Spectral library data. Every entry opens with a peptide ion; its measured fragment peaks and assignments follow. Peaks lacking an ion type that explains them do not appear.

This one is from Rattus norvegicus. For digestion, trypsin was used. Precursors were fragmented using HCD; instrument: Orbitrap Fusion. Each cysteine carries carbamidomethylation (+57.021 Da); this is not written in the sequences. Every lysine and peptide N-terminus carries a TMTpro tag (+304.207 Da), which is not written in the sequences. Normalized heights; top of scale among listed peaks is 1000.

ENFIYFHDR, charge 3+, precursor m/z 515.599
548.300 : 1000 "b2"
120.081 : 881 "imm(F)"
737.336 : 534 "y5"
695.368 : 503 "b3"
175.119 : 423 "y1"
667.373 : 348 "a3"
434.257 : 332 "b1"
136.076 : 311 "imm(Y)"
574.273 : 292 "y4"
427.205 : 203 "y3"
410.178 : 149 "y3-NH3"
520.305 : 122 "a2"
253.093 : 119 "internal HD"
285.135 : 117 "internal FH"
305.214 : 105 "intact tag"
214.106 : 104 "y3(2+)"
850.420 : 97 "y6"
290.146 : 90 "y2"
448.198 : 75 "internal YFH"
808.452 : 73 "b4"
720.310 : 58 "y5-NH3"
406.262 : 44 "a1"
400.162 : 41 "internal FHD"
557.246 : 41 "y4-NH3"
158.092 : 38 "y1-NH3"
780.456 : 36 "a4"
287.640 : 36 "y4(2+)"
257.140 : 26 "internal FH-CO"
273.119 : 26 "y2-NH3"
563.224 : 25 "internal YFHD"
Match confidence: almost certain, 99%

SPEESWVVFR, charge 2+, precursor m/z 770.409
175.119 : 1000 "y1"
392.247 : 935 "b1"
159.092 : 748 "imm(W)"
1148.573 : 717 "y9"
305.215 : 675 "intact tag"
793.435 : 614 "y6"
834.417 : 578 "b5"
922.479 : 407 "y7"
356.146 : 403 "internal PEE"
305.161 : 335 "y2-NH3"
364.252 : 331 "a1"
322.188 : 259 "y2"
747.384 : 253 "b4"
816.406 : 221 "b5-H2O"
120.081 : 214 "imm(F)"
421.256 : 210 "y3"
629.256 : 194 "internal PEESW"
728.325 : 188 "internal PEESWV"
706.405 : 181 "y5"
618.342 : 167 "b3"
158.093 : 163 "y1-NH3"
443.177 : 159 "internal PEES"
1119.564 : 150 "b7"
404.230 : 139 "y3-NH3"
1020.496 : 135 "b6"
520.325 : 113 "y4"
373.188 : 112 "internal SWV"
Match confidence: almost certain, 99%